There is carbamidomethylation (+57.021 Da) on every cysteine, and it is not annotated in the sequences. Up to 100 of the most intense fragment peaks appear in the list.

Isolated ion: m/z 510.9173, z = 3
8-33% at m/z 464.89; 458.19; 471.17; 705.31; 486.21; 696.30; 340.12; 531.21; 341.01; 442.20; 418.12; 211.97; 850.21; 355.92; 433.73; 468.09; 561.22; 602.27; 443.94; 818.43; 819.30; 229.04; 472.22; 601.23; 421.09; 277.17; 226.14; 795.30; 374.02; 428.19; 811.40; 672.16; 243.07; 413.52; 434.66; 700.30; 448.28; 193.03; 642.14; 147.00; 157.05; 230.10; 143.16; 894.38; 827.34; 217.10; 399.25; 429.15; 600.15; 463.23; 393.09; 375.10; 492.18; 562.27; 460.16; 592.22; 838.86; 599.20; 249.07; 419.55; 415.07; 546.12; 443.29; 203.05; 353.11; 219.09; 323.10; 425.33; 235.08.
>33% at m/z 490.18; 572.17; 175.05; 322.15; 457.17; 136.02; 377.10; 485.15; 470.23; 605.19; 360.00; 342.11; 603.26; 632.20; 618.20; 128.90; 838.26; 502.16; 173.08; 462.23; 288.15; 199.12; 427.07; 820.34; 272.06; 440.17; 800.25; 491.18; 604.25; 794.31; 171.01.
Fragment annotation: [(175.05, "y1 +R"), (377.10, "y3 +MA"), (490.18, "y4 +L"), (618.20, "y5 +Q"), (705.31, "y6 +S"), (353.11, "y6++"), (820.34, "y7 +D"), (605.19, "y10++ +YPE"), (322.15, "b3 +LAH"), (485.15, "b4 +Y"), (243.07, "b4++"), (413.52, "b7++ +PED"), (457.17, "b8++ +S"), (229.04, "y2-NH3"), (601.23, "y5-NH3"), (157.05, "a2 or y1-H2O"), (136.02, "Imm-Y"), (491.18, "y4 iso1")]
Candidates:
#1 LAHYPEDSQLMAR, probability 99%
PTMs: none; Molecular formula: C66H103N19O21S; Calculated monoisotopic mass: 1529.7297 Da; Error: +0.3 ppm; Matched intensity: 27%; Backbone bonds with an ion: 8 of 12; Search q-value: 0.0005; From protein: ABC transporter related (Tery_0299, Q119P6); Neutral mass: 1529.730 Da; Stretches of unproven order: L1-H3, P5-E6, M11-A12

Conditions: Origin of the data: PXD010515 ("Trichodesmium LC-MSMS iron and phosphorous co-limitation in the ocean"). This sample is of Trichodesmium erythraeum IMS101 origin. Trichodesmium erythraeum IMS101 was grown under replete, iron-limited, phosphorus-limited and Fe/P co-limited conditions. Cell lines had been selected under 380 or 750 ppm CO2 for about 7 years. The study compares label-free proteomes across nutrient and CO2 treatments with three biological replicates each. The sample: strain: IMS101. The enzyme used for digestion was trypsin. The data come from Orbitrap Fusion. Expect fragment mass errors of up to 0.5 m/z.